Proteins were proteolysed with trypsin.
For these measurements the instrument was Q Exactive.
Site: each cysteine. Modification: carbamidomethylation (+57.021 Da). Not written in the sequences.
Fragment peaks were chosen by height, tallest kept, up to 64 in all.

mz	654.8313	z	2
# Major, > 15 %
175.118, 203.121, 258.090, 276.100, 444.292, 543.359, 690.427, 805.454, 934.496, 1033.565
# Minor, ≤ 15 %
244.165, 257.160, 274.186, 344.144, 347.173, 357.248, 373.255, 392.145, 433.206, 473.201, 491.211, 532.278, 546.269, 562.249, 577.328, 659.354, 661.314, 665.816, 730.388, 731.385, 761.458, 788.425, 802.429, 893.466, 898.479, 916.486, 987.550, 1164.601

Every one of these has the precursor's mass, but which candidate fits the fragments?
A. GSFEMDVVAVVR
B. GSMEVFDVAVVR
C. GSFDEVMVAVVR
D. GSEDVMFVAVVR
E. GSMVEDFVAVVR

(E)

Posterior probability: 90%
Assignments: 175.118 (y1+); 274.186 (y2+); 373.255 (y3+); 444.292 (y4+); 543.359 (y5+); 690.427 (y6+); 805.454 (y7+); 934.496 (y8+); 1033.565 (y9+); 1164.601 (y10+); 276.100 (b3+); 257.160 (y2-NH3+); 788.425 (y7-NH3+); 916.486 (y8-H2O+); 258.090 (b3-H2O+); 344.144 (int. VED); 392.145 (int. EDF); 433.206 (int. DFVA); 491.211 (int. VEDF)